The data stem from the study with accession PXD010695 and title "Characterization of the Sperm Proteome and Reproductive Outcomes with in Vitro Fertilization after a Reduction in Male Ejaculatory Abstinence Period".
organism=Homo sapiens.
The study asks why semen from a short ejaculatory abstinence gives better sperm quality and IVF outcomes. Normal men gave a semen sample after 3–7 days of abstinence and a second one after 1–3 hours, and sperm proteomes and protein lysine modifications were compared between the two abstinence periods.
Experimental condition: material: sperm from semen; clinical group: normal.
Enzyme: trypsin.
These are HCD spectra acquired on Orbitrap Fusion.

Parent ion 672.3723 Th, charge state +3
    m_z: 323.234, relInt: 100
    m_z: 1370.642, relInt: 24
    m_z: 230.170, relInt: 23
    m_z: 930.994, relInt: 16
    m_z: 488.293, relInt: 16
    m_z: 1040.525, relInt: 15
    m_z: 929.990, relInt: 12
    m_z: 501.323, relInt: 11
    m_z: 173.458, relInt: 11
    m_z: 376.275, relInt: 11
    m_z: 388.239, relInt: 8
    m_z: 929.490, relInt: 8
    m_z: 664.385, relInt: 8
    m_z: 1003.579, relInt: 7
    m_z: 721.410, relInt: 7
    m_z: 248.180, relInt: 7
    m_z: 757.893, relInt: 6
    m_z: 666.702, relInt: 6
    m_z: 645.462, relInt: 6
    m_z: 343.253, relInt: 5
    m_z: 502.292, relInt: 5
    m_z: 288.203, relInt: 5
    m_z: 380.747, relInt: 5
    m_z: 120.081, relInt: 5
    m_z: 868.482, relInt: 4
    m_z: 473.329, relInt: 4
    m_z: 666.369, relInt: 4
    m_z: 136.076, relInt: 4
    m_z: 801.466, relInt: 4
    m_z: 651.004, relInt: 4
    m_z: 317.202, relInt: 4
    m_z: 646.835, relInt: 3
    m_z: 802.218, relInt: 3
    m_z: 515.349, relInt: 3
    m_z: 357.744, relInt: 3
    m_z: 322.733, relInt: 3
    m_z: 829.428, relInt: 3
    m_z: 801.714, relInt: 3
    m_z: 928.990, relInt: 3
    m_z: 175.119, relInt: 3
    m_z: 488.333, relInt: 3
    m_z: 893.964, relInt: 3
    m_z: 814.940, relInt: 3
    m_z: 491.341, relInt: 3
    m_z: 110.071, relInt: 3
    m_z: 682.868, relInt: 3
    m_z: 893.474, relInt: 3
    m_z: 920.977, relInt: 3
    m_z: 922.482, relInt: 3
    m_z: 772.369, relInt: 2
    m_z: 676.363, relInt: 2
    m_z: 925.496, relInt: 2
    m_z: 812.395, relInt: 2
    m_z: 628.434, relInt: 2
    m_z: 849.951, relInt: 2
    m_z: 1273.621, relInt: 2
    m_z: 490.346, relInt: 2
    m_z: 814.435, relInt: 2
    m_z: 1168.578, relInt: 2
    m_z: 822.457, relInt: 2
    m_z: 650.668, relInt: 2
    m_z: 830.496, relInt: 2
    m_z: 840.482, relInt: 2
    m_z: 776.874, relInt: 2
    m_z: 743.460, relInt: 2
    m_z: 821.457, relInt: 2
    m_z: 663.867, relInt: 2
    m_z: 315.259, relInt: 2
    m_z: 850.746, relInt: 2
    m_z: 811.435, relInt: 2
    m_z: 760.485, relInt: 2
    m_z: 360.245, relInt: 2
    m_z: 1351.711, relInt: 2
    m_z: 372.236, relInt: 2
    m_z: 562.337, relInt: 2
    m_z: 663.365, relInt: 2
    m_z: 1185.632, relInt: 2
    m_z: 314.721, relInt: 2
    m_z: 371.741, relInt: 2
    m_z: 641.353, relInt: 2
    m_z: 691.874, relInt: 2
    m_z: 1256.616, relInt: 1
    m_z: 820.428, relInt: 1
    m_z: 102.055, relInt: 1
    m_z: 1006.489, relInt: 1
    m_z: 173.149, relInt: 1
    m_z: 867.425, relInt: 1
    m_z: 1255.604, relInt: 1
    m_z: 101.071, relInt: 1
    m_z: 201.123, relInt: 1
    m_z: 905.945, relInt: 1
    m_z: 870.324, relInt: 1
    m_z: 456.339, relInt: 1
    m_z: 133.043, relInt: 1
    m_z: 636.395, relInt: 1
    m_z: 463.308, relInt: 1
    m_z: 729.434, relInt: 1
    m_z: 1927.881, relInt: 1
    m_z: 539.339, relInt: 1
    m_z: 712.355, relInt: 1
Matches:
#1 (+229.16)-SAIYGFGDQSN(+0.98)LRK(+229.16): confident, 99%
Mods: a TMT 6/10/11-plex tag on the N-terminus, deamidation on N11 and a TMT 6/10/11-plex tag on K14; Molecular formula: C84[13C]8H145N21[15N]2O27; Intensity explained: 63%; Protein match: Saccharopine dehydrogenase-like oxidoreductase (SCCPDH, Q8NBX0); Species: Homo sapiens; Neutral mass: 2014.095 Da
Assigned peaks: y1 (376.275) | y3 (645.462) | y3(2+) (323.234) | y4 (760.485) | y4(2+) (380.747) | y6(2+) (488.293) | y10 (1351.711) | y10(2+) (676.363) | y11(2+) (757.893) | y12(2+) (814.435) | y13(2+) (849.951) | b1 (317.202) | b2 (388.239) | b3 (501.323) | b4 (664.385) | b5 (721.410) | b6 (868.482) | b7 (925.496) | b8 (1040.525) | b9 (1168.578) | b10 (1255.604) | b11 (1370.642) | y2-17 (515.349) | y3-17 (628.434) | y3-17(2+) (314.721) | y4-17 (743.460) | y4-17(2+) (372.236) | y5-17 (830.496) | a2 (360.245) | a3 (473.329) | a4 (636.395) | a6 (840.482) | precursor-18(3+) (666.369) | immonium Q (101.071) | immonium F (120.081) | immonium Y (136.076) | whole tag (230.170) | precursor-18(3+)+i (666.702) | y12(2+)+i (814.940) | b10+i (1256.616)